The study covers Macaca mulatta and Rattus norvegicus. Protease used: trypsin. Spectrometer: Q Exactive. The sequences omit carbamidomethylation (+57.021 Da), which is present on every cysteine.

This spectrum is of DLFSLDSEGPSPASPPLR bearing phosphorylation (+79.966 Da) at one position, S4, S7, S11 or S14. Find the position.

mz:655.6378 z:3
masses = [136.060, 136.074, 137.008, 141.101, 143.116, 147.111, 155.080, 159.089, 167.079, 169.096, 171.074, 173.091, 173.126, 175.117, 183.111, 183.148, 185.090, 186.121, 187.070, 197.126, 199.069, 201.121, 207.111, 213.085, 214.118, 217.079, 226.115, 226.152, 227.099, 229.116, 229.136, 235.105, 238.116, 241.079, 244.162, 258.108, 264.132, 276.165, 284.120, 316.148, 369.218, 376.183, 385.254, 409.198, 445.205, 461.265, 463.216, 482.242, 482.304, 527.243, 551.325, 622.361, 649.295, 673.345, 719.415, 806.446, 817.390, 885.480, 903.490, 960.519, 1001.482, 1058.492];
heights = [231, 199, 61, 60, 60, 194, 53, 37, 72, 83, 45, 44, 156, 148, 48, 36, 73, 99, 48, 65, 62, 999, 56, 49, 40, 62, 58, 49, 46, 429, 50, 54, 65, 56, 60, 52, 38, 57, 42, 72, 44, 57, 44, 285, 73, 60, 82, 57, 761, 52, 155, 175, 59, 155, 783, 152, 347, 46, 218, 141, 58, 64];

The site turns out to be S14: DLFSLDSEGPSPAS[Phospho]PPLR. The evidence from y7 2+ at 409.198, y5 at 649.295 and y7 at 817.390 fits S14 and not S11. Agreement with y7 2+ at 409.198, y7 at 817.390 and y10 at 1058.492 is found for S14 but not for S7. A modification at S14 accounts for y7 2+ at 409.198, b4 at 463.216 and y7 at 817.390, whereas one at S4 does not.

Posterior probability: 0.99
What each peak is: 141.10 [int. PA-CO] | 155.08 [int. GP] | 167.08 [int. PS-H2O] | 169.10 [int. PA] | 175.12 [y1] | 185.09 [int. PS] | 187.07 [int. EG] | 199.07 [int. SE-H2O] | 201.12 [a2] | 207.11 [int. FS-CO] | 217.08 [int. SE] | 229.12 [b2] | 235.11 [int. FS] | 276.17 [y5-H3PO4 2+] | 284.12 [int. EGP] | 316.15 [y5-H2O 2+] | 376.18 [b3] | 385.25 [y3] | 409.20 [y7 2+] | 445.21 [b4-H2O] | 463.22 [b4] | 482.30 [y4] | 551.33 [y5-H3PO4] | 622.36 [y6-H3PO4] | 649.30 [y5] | 719.42 [y7-H3PO4] | 806.45 [y8-H3PO4] | 817.39 [y7] | 903.49 [y9-H3PO4] | 960.52 [y10-H3PO4] | 1001.48 [y9] | 1058.49 [y10]